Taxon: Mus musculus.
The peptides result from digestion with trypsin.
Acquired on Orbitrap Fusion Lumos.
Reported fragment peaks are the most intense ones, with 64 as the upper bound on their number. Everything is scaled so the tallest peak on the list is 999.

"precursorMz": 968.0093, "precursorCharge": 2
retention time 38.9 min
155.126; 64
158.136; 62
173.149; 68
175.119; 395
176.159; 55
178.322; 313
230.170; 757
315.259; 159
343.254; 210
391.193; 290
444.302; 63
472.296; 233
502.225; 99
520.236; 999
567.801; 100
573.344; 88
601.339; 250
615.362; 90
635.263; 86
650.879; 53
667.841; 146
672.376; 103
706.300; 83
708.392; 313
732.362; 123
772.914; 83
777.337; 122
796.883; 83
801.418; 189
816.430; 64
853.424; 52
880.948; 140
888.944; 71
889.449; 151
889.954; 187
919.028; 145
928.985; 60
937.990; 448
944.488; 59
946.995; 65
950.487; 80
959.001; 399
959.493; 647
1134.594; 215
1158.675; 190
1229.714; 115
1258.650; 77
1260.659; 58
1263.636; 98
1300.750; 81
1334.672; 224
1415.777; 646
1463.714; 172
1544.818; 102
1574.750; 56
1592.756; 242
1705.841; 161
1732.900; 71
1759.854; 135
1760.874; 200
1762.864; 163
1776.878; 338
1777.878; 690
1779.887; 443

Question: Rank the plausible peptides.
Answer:
1) (tmt)-LEEAEK(tmt)AADESER, probability 99%

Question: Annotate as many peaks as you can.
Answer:
- 175.119: y1
- 230.170: cleaved tag
- 315.259: a1
- 343.254: b1
- 391.193: y3
- 444.302: a2
- 472.296: b2
- 502.225: y4-H2O
- 520.236: y4
- 567.801: y8++
- 573.344: a3
- 601.339: b3
- 615.362: b7++
- 635.263: y5
- 650.879: b8++
- 667.841: y10++
- 672.376: b4
- 706.300: y6
- 708.392: b9++
- 732.362: y11++
- 772.914: b10++
- 777.337: y7
- 796.883: y12++
- 801.418: b5
- 816.430: b11++
- 880.948: b12++
- 959.001: parent-H2O++
- 959.493: parent-NH3++
- 1134.594: y8
- 1158.675: b6
- 1229.714: b7
- 1263.636: y9
- 1300.750: b8
- 1334.672: y10
- 1415.777: b9
- 1463.714: y11
- 1544.818: b10
- 1574.750: y12-H2O
- 1592.756: y12

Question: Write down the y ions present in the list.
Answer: y1, y3, y4, y5, y6, y7, y8, y9, y10, y11 and y12.

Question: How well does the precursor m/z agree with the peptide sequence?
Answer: Theoretical m/z = 968.0072, thus error = +2.2 ppm.

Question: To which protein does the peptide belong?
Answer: Tropomyosin beta chain (Tpm2, P58774), residues 113 to 125 (shared; other genes: 4).

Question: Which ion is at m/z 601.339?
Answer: m/z 601.339 = b3; the first 3 residues (LEE), charge 1+.